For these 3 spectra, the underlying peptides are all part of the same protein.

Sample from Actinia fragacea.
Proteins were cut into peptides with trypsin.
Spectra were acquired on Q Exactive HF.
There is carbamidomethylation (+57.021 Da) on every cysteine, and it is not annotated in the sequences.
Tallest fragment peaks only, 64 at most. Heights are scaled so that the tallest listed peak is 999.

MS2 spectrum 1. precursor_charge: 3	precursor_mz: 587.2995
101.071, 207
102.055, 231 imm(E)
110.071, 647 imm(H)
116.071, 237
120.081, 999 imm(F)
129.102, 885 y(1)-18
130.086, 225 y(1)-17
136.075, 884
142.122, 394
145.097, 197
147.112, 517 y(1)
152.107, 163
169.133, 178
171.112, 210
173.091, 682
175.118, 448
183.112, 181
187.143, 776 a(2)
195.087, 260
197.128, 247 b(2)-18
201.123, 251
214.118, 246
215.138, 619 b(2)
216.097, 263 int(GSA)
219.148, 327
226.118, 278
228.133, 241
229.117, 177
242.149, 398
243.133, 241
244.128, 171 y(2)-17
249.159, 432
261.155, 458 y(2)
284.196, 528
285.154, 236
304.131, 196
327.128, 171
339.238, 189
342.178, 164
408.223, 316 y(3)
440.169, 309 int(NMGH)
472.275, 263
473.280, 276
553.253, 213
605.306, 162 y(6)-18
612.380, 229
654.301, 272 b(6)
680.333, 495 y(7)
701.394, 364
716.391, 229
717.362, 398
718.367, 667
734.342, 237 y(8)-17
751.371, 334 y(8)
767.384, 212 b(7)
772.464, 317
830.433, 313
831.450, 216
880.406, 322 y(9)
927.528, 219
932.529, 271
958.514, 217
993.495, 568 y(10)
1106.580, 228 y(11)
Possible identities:
* LTNMGHILEAGGSAFNK (prob. 99%)

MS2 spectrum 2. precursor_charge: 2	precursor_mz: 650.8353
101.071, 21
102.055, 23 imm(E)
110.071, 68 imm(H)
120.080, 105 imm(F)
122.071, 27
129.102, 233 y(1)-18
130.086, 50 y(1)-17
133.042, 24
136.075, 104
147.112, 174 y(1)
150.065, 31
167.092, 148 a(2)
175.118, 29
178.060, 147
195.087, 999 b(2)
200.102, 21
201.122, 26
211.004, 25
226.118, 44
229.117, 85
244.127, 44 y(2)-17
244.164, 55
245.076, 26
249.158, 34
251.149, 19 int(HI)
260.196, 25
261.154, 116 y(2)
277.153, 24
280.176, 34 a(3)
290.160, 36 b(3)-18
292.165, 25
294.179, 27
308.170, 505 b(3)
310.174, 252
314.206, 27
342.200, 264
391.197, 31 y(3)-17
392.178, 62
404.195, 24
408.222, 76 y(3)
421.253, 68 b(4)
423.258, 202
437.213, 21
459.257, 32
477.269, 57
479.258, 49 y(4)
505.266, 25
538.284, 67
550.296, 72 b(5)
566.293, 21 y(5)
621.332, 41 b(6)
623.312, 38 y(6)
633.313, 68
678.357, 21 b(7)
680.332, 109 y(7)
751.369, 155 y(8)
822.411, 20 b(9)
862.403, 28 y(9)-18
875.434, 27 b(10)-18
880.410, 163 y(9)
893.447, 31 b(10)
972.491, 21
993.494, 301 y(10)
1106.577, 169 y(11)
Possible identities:
* GHILEAGGSAFNK (prob. 99%)

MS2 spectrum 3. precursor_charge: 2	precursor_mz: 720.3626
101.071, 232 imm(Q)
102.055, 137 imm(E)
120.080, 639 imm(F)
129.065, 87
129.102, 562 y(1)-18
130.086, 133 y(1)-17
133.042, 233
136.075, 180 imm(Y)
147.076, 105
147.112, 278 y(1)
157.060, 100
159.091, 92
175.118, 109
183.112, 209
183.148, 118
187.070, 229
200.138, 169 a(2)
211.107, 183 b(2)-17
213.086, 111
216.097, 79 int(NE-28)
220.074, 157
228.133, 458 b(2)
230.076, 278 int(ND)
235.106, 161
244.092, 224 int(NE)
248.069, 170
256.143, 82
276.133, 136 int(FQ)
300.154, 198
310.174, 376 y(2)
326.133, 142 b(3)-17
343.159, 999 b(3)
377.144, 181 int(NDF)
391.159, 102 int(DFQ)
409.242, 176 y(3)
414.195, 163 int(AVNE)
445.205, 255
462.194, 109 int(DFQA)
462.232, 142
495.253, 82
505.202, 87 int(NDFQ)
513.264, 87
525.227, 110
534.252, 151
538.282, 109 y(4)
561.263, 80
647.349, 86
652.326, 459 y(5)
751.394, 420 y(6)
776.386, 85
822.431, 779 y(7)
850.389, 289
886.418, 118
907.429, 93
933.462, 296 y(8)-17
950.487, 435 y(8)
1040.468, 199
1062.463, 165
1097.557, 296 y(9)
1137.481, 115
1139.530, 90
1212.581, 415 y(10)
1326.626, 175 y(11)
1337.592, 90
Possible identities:
* INDFQAVNEVYK (prob. 99%)

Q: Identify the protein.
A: 2-iminobutanoate/2-iminopropanoate deaminase-like isoform X2 (LOC116288938, A0A6P8HGF7, Actinia tenebrosa).

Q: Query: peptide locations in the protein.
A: LTNMGHILEAGGSAFNK (67-83), GHILEAGGSAFNK (71-83), INDFQAVNEVYK (94-105).

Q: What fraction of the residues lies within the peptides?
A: 29 of 143 amino acid residues (20%).